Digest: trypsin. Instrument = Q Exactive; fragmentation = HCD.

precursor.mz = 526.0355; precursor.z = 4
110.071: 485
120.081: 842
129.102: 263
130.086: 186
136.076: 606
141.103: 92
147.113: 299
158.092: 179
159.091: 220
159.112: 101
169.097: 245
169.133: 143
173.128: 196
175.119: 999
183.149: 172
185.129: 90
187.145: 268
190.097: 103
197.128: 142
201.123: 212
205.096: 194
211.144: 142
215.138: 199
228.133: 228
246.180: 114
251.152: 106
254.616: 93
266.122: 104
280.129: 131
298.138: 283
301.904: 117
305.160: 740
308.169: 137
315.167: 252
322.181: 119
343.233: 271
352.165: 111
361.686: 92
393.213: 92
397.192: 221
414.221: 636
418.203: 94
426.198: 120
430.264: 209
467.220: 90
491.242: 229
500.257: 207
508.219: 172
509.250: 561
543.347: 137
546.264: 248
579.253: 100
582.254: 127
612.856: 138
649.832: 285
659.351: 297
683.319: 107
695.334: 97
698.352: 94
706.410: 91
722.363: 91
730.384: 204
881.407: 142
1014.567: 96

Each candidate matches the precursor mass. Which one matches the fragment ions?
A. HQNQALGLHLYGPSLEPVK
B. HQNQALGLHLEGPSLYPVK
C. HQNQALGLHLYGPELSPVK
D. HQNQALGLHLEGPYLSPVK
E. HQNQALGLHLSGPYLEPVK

D - HQNQALGLHLEGPYLSPVK. b and y ions matched to peaks: 8 for A, 11 for B, 10 for C, 13 for D and 8 for E.

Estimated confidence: very strong
Ions assigned:
147.113	y(1)
246.180	y(2)
343.233	y(3)
430.264	y(4)
543.347	y(5)
706.410	y(6)
266.122	b(2)
508.219	b(4)
254.616	b(4)(2+)
579.253	b(5)
500.257	b(9)(2+)
649.832	b(12)(2+)
698.352	b(13)(2+)
129.102	y(1)-H2O
130.086	y(1)-NH3
308.169	int(GLH)
110.071	imm(H)
136.076	imm(Y)